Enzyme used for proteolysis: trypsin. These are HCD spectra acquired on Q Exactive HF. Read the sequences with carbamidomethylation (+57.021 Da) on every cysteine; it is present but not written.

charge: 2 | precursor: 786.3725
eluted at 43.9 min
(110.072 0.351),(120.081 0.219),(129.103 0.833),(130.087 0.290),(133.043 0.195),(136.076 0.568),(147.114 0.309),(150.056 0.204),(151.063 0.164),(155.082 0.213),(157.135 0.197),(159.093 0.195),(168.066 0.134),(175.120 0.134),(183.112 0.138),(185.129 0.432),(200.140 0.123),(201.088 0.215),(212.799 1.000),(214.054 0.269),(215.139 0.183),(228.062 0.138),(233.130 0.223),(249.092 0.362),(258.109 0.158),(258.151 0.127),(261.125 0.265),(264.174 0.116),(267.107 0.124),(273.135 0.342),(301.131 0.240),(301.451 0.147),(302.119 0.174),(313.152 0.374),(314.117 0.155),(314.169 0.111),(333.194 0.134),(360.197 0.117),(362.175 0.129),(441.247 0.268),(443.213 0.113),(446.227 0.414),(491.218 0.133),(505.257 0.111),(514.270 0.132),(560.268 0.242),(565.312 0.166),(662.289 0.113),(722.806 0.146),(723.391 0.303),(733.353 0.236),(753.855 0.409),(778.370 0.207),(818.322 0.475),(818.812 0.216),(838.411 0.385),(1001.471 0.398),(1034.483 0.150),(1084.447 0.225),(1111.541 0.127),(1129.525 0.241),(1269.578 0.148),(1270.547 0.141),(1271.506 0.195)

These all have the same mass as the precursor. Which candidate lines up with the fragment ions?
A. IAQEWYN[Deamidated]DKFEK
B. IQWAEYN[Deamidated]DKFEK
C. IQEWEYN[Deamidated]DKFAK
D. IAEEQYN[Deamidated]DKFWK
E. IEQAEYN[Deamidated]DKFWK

D (IAEEQYN[Deamidated]DKFWK). How many b and y ions does each candidate match? 2 for A, 1 for B, 1 for C, 9 for D and 5 for E.

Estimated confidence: 0.95
Fragment assignments:
imm(F)	120.081
y1-H2O	129.103
y1-NH3	130.087
imm(Y)	136.076
y1	147.114
a2	157.135
imm(W)	159.093
b2	185.129
b3	314.169
y2	333.194
b4	443.213
y5	723.391
y6	838.411
y7	1001.471
y8-H2O	1111.541
y8	1129.525